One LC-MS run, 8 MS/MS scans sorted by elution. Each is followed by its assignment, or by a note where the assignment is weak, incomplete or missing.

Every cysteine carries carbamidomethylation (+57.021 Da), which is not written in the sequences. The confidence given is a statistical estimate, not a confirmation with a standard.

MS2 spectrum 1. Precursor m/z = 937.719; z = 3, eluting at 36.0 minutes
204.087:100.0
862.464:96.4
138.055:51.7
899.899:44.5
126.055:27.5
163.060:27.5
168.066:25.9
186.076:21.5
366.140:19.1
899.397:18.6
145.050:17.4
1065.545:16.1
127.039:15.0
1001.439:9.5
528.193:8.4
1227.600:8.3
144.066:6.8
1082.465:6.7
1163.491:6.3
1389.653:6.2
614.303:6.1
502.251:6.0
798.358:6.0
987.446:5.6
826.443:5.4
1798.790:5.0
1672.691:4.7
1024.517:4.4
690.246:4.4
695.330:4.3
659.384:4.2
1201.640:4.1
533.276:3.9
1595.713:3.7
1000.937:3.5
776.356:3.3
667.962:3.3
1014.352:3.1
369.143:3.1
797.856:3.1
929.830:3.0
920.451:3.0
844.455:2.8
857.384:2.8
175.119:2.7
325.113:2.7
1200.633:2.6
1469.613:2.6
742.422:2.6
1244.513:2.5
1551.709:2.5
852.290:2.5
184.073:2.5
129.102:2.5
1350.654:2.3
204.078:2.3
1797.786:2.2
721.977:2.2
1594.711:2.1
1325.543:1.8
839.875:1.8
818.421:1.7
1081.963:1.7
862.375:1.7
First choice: unassigned

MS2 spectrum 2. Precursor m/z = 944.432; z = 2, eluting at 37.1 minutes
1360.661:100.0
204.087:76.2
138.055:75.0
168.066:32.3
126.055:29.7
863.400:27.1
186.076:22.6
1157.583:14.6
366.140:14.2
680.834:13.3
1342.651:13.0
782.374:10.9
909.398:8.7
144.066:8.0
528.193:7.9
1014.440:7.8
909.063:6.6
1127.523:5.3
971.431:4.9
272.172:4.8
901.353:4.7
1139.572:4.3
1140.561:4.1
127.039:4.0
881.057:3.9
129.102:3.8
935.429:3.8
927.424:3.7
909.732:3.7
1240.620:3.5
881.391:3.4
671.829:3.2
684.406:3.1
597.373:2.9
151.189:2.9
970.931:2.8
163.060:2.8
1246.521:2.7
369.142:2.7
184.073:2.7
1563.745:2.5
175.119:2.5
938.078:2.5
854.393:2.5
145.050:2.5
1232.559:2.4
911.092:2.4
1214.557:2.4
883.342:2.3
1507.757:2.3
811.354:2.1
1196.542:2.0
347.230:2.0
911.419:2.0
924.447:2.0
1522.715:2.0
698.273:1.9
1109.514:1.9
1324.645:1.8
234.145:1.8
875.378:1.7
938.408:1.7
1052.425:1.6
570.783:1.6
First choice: ETNESHILSK with an N-glycan of about 730 Da, composition not settled
Conf.: 90%
Close rivals: none found
Peak labels:
* 129.10 = y1-H2O
* 138.06 = HexNAc fragment oxonium
* 144.07 = HexNAc fragment oxonium
* 168.07 = HexNAc-2H2O oxonium
* 186.08 = HexNAc-H2O oxonium
* 204.09 = HexNAc oxonium
* 234.15 = y2
* 347.23 = y3
* 366.14 = HexHexNAc oxonium
* 528.19 = Hex2HexNAc oxonium
* 597.37 = y5
* 680.83 = Y1 2+
* 684.41 = y6
* 698.27 = b6
* 782.37 = Y2 2+
* 811.35 = b7
* 863.40 = Y3 2+
* 924.45 = b8
* 1157.58 = Y0
* 1360.66 = Y1
* 1563.75 = Y2

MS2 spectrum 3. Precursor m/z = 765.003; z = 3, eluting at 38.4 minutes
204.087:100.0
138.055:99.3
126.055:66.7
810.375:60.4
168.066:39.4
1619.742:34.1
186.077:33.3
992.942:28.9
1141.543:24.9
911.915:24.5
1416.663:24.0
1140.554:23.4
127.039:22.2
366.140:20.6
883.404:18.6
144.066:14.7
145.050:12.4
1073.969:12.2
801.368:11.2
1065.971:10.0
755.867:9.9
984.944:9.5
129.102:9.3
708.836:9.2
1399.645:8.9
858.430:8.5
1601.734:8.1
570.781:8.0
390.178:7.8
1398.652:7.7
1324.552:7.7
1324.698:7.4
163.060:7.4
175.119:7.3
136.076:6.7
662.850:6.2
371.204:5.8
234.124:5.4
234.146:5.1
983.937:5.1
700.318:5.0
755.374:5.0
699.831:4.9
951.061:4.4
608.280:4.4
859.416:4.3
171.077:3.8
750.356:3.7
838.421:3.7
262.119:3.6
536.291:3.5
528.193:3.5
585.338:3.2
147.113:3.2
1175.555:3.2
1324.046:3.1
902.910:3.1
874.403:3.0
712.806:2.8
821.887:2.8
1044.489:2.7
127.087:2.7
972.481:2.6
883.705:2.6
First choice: ESLDN(+876.32)GTDTIHSK
Conf.: 90%
Close rivals: none found
Peak labels:
* 129.10 = y1-H2O
* 138.06 = HexNAc fragment oxonium
* 144.07 = HexNAc fragment oxonium
* 147.11 = y1
* 168.07 = HexNAc-2H2O oxonium
* 186.08 = HexNAc-H2O oxonium
* 204.09 = HexNAc oxonium
* 234.15 = y2
* 366.14 = HexHexNAc oxonium
* 371.20 = y3
* 528.19 = Hex2HexNAc oxonium
* 585.34 = y5
* 608.28 = Y2 3+
* 708.84 = Y0 2+
* 810.38 = Y1 2+
* 858.43 = y8
* 883.40 = Y1+Fuc 2+
* 911.92 = Y2 2+
* 972.48 = y9
* 984.94 = Y2+Fuc 2+
* 992.94 = Y3 2+
* 1073.97 = Y4 2+
* 1416.66 = Y0
* 1619.74 = Y1

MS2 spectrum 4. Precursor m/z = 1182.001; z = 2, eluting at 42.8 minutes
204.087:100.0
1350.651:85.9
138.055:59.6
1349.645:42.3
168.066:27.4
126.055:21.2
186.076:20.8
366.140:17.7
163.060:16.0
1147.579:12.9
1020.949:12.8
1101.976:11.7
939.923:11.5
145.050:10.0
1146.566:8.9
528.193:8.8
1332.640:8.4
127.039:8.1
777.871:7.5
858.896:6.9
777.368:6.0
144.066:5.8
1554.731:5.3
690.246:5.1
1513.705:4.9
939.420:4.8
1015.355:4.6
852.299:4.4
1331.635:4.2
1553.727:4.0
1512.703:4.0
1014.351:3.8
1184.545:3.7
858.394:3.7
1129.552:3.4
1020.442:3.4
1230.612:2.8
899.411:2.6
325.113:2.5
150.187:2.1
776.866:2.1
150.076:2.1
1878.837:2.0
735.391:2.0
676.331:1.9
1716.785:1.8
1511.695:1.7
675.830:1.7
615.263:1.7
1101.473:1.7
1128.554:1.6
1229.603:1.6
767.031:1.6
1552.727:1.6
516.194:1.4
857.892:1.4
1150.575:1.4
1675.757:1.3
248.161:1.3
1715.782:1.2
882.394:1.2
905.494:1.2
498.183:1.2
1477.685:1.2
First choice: EAEDAVAN(+1216.42)VTK
Conf.: 90%
Close rivals: none found
Peak labels:
* 138.06 = HexNAc fragment oxonium
* 144.07 = HexNAc fragment oxonium
* 168.07 = HexNAc-2H2O oxonium
* 186.08 = HexNAc-H2O oxonium
* 204.09 = HexNAc oxonium
* 248.16 = y2
* 366.14 = HexHexNAc oxonium
* 498.18 = b5-H2O
* 516.19 = b5
* 528.19 = Hex2HexNAc oxonium
* 615.26 = b6
* 776.87 = Y2 2+
* 857.89 = Y3 2+
* 882.39 = b9-NH3
* 899.41 = b9
* 1146.57 = Y0
* 1349.65 = Y1
* 1552.73 = Y2

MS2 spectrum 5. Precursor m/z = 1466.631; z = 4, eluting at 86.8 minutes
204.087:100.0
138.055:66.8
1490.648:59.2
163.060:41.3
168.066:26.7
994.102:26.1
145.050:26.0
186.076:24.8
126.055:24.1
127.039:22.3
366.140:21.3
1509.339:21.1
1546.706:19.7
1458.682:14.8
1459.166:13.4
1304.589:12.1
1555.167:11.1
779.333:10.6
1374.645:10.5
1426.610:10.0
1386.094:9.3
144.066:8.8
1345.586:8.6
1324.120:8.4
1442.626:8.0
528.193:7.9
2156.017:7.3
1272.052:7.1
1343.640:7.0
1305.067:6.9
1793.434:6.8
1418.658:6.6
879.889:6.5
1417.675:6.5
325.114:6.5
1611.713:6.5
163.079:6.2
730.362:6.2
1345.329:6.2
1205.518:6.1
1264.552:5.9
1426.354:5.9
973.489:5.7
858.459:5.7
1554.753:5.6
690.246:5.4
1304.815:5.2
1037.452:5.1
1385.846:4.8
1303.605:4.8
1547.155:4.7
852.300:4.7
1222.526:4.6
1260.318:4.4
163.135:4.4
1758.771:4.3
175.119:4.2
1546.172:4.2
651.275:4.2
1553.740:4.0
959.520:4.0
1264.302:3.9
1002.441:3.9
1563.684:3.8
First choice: no confident match

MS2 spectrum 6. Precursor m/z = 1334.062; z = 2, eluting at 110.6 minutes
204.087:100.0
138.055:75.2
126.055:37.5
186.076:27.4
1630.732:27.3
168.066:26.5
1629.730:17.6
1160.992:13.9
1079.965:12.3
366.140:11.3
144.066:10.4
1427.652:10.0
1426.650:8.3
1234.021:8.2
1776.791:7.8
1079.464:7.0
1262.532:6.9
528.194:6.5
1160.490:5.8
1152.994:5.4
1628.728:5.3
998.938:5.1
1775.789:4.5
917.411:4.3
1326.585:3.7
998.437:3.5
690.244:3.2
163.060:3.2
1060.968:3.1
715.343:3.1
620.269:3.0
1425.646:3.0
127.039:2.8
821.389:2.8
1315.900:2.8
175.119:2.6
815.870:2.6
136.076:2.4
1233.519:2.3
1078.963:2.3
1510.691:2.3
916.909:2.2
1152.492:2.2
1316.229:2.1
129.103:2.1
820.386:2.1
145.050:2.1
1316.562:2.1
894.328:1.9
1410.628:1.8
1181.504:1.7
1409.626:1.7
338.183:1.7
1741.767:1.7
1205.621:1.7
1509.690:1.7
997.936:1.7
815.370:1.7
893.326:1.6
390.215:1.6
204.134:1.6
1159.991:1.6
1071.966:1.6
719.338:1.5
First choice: FWSNATVDDWGK plus an N-glycan near 1241 Da; its composition is open
Conf.: 90%
Close rivals: none found
Peak labels:
* 129.10 = y1-H2O
* 138.06 = HexNAc fragment oxonium
* 144.07 = HexNAc fragment oxonium
* 168.07 = HexNAc-2H2O oxonium
* 186.08 = HexNAc-H2O oxonium
* 204.09 = HexNAc oxonium
* 204.13 = y2
* 366.14 = HexHexNAc oxonium
* 390.22 = y3
* 528.19 = Hex2HexNAc oxonium
* 620.27 = y5
* 719.34 = y6
* 820.39 = y7
* 1425.65 = Y0
* 1628.73 = Y1

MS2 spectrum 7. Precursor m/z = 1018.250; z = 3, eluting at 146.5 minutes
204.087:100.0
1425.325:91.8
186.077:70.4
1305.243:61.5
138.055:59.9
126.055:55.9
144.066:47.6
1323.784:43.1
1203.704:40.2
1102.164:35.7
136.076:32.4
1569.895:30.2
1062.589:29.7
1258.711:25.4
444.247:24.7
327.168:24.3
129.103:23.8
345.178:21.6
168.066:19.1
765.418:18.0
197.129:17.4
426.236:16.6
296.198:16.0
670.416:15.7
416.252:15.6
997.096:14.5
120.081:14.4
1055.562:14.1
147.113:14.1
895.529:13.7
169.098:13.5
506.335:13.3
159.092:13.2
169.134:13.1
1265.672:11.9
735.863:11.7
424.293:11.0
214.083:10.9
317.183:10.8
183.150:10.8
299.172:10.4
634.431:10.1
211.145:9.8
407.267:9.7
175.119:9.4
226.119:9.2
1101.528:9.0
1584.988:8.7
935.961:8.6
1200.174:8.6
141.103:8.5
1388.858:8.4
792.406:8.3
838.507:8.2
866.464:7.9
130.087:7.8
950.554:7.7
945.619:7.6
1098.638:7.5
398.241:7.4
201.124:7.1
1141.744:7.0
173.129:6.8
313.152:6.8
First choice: no confident match

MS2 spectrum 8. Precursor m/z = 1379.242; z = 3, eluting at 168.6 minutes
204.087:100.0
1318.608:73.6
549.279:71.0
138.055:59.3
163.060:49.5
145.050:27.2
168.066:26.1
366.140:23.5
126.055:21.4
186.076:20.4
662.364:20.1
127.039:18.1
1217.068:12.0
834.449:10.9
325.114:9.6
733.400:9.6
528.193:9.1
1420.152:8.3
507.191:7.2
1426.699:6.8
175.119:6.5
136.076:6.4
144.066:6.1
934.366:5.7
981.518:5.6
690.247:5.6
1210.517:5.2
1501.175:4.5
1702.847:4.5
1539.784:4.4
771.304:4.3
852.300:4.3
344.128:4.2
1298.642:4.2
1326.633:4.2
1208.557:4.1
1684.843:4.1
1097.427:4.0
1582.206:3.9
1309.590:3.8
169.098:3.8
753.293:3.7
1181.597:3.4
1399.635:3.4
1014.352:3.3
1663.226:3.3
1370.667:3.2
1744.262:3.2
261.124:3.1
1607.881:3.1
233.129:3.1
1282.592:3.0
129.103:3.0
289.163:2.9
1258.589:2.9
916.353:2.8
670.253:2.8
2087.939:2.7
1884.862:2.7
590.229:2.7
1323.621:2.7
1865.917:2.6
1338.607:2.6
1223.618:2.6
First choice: YPMDYTYYIQN(+1702.58)FTALPYNR
Conf.: 90%
Close rivals: none found
Peak labels:
* 136.08 = Y immonium
* 138.06 = HexNAc fragment oxonium
* 144.07 = HexNAc fragment oxonium
* 168.07 = HexNAc-2H2O oxonium
* 175.12 = y1
* 186.08 = HexNAc-H2O oxonium
* 204.09 = HexNAc oxonium
* 233.13 = a2
* 261.12 = b2
* 289.16 = y2
* 344.13 = int(PMD)
* 366.14 = HexHexNAc oxonium
* 507.19 = b4
* 528.19 = Hex2HexNAc oxonium
* 549.28 = y4
* 662.36 = y5
* 670.25 = b5
* 733.40 = y6
* 753.29 = b6-H2O
* 771.30 = b6
* 834.45 = y7
* 916.35 = b7-H2O
* 934.37 = b7
* 981.52 = y8
* 1097.43 = b8
* 1210.52 = b9
* 1217.07 = Y0 2+
* 1223.62 = y10
* 1318.61 = Y1 2+
* 1420.15 = Y2 2+
* 1501.18 = Y3 2+
* 1582.21 = Y4 2+
* 1663.23 = Y5 2+
* 1884.86 = b15

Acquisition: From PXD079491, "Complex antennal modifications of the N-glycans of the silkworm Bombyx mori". The sample was obtained from Bombyx mori. Silkworm proteins, HILIC-enriched and trypsin-digested in solution (or gel bands in-gel digested), run on an Ultimate 3000 nano-HPLC with PepMap precolumn and a Q Exactive HF by LC-MS/MS. Experimental condition: extract: HILIC glycopeptide enrichment, trypsin in-solution digest. Peptides were generated by digestion with trypsin. Measured on Q Exactive HF (HCD).